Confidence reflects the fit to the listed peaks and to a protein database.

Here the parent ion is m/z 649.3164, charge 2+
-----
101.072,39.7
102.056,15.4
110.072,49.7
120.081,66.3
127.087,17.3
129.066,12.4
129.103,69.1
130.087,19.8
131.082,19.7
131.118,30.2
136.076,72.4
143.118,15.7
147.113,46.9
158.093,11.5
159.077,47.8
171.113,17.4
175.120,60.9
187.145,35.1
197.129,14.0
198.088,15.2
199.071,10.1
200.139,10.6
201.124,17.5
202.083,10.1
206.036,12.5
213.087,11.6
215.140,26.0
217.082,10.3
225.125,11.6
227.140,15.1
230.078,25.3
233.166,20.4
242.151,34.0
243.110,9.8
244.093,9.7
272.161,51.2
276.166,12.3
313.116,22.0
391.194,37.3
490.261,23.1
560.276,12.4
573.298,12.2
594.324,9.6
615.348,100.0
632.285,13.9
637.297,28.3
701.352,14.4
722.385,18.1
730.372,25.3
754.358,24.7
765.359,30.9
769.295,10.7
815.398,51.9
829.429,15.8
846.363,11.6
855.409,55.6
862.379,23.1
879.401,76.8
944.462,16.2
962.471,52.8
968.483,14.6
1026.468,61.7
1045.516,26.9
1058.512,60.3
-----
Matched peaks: 175.120 (y1 +R); 391.194 (y3 +SE); 490.261 (y4 +V); 637.297 (y5 +M(+15.99)); 765.359 (y6 +Q); 879.401 (y7 +N); 1026.468 (y8 +F); 159.077 (b2 +SA); 272.161 (b3 +L); 158.093 (y1-17); 573.298 (y5-64); 815.398 (y7-64); 862.379 (y7-17); 962.471 (y8-64); 131.082 (a2); 101.072 (imm Q); 102.056 (imm E); 120.081 (imm F)
Plausible peptides:
#1 SALFNQM(+15.99)VSER	99%
Modified residues: oxidation on M7
Formula: C54H88N16O19S
Mass error: +3.9 ppm
Cleavages seen: 8 of 10
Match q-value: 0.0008
From protein: tRNA pseudouridine synthase D (truD, A0A7H8UEI2)
Residues: 200-210
Organism: Enterobacter cloacae
Order not fixed by the main ion series: S1-A2, S9-E10

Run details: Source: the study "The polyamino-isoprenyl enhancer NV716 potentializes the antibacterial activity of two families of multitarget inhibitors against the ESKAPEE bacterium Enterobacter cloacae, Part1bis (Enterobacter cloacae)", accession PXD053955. organism=Enterobacter cloacae. Experimental condition: strain: ATCC 23355; material: cell lysate; extract: streptavidin enrichment of click-labelled proteins. The digesting enzyme was trypsin. The instrument in this experiment was Q Exactive Plus. Charge deconvolution was applied to those fragments whose charge was readable.